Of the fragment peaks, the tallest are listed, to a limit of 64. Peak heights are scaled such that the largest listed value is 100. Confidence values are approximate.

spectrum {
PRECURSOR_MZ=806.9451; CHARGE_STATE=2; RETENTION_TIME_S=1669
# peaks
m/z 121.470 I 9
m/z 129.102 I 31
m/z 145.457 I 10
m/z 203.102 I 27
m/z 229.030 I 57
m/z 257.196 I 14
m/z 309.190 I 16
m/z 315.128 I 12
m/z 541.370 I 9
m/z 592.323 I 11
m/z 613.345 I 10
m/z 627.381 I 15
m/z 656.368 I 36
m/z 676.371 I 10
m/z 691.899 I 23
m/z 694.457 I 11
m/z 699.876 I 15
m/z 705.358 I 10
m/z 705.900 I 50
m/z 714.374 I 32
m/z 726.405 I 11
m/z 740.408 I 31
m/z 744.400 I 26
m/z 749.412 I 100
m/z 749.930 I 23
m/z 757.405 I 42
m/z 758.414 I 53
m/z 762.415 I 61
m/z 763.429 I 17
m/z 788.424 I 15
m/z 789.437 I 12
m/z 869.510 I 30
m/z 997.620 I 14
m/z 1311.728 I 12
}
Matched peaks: b13++ 749.412 | b12++ 705.900 | b11++ 656.368 | b13-H2O++ 740.408 | b7 869.510 | y2 203.102 | b5 627.381 | b2 257.196 | b11 1311.728 | internal-GQE 315.128
Candidate peptides:
1. KKQIEELKGQEVSP (0.99)
Mods: none
Precursor error: -4.7 ppm
Share of listed intensity explained: 38%
Source protein: Ubiquitin carboxyl-terminal hydrolase isozyme L1 (UCHL1, P09936)
Residues: 64-77
Residues whose order the peaks leave open: Q3-E5, E6-L7, K8-E11

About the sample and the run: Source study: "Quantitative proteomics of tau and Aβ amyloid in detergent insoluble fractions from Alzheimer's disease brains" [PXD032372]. Species: Homo sapiens. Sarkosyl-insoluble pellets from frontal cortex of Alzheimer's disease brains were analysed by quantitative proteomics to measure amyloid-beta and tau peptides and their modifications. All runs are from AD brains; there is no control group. Conditions of this sample: material: frontal cortex; clinical group: Alzheimer's disease. Digestion protease: Lys-N. Note that the data were acquired on Orbitrap Eclipse with HCD fragmentation.